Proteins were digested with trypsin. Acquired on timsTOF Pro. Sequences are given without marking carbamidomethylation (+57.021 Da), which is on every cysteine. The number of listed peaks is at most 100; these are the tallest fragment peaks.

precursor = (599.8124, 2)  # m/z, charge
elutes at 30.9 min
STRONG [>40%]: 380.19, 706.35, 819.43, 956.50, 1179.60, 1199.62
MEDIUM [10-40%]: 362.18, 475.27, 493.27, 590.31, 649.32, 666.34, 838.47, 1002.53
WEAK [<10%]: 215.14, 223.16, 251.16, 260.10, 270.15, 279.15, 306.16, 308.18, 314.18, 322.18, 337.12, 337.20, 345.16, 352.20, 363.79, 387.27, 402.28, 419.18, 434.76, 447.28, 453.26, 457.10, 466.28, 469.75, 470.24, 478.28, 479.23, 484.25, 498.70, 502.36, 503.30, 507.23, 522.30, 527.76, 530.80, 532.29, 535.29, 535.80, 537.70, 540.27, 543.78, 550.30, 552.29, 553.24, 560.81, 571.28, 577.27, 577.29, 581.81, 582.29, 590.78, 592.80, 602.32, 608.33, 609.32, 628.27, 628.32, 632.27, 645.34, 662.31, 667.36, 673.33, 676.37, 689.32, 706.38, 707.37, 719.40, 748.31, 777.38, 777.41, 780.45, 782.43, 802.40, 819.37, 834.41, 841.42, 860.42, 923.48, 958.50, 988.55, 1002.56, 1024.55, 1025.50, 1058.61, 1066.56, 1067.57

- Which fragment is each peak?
  a2 215.14, y2 322.18, a3 352.20, b3-H2O 362.18, b3 380.19, y8-H2O^2 469.75, y8-NH3^2 470.24, b4-H2O 475.27, b4 493.27, a5 522.30, b5-H2O 532.29, y9^2 535.29, b5 550.30, y4 552.29, y5 649.32, y6-NH3 689.32, y6 706.35, y7-NH3 802.40, y7 819.43, y8 956.50

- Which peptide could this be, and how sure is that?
  EIHLGPTEFR [99%]